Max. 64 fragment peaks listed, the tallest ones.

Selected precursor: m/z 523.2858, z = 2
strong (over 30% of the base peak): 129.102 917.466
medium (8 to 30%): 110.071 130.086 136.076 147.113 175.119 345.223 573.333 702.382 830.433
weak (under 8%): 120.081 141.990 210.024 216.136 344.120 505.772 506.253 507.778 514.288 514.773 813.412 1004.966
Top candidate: KSQELDGLR
Posterior probability: 99%
Calculated mass: 1044.5564 Da | Precursor mass error: +0.6 ppm | Bonds covered: 6 of 8 | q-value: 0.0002 | Neutral mass: 1044.557 Da | Residues the ladder does not order: L5-D6, G7-L8
Fragment ions: 175.119 [y1] | 216.136 [b2] | 345.223 [y3] | 514.288 [precursor-H2O++] | 514.773 [precursor-NH3++] | 573.333 [y5] | 702.382 [y6] | 813.412 [y7-NH3] | 830.433 [y7] | 917.466 [y8]

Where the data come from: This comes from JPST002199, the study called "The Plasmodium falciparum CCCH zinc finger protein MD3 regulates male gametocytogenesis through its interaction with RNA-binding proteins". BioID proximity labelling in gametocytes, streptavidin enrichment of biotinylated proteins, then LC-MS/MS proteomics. Experimental condition: organism: Plasmodium falciparum. Proteolysis: trypsin. The technique used to fragment the peptides was HCD.